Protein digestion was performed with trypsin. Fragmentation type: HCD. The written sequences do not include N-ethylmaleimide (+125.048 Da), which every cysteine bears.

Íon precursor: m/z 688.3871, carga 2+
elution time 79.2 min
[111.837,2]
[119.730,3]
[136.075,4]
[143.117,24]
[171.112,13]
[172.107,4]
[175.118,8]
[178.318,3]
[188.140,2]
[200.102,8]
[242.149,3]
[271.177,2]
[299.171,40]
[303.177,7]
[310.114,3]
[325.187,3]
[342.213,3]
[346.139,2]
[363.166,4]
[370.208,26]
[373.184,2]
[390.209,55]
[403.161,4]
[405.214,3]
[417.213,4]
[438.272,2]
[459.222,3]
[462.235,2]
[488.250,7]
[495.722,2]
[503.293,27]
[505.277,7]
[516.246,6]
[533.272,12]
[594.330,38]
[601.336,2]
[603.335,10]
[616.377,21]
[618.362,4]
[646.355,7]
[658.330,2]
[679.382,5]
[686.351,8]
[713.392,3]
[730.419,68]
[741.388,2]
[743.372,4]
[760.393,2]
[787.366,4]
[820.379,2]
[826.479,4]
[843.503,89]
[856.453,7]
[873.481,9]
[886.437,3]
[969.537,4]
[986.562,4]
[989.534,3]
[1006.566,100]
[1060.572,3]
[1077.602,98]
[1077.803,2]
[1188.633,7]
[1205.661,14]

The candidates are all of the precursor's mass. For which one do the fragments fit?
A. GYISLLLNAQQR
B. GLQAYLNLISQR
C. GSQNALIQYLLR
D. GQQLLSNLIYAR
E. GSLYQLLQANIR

Best fit: B
How many b and y ions match? 2 for A, 19 for B, 1 for C, 2 for D and 2 for E.

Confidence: 99%
Fragment annotation: {"136.075": "Imm-Y", "143.117": "a2", "171.112": "b2", "172.107": "int QA-CO", "175.118": "y1", "200.102": "int QA", "242.149": "int LQ", "271.177": "a3", "299.171": "b3", "303.177": "y2", "342.213": "a4", "363.166": "int QAY", "370.208": "b4", "373.184": "y3-NH3", "390.209": "y3", "462.235": "int AYLN", "503.293": "y4", "505.277": "a5", "516.246": "b5-NH3", "533.272": "b5", "594.330": "y10-H2O++", "603.335": "y10++", "616.377": "y5", "618.362": "a6", "646.355": "b6", "679.382": "prec-H2O++", "713.392": "y6-NH3", "730.419": "y6", "743.372": "b7-NH3", "760.393": "b7", "826.479": "y7-NH3", "843.503": "y7", "856.453": "b8-NH3", "873.481": "b8", "969.537": "b9-NH3", "986.562": "b9", "989.534": "y8-NH3", "1006.566": "y8", "1060.572": "y9-NH3", "1077.602": "y9", "1188.633": "y10-NH3", "1205.661": "y10"}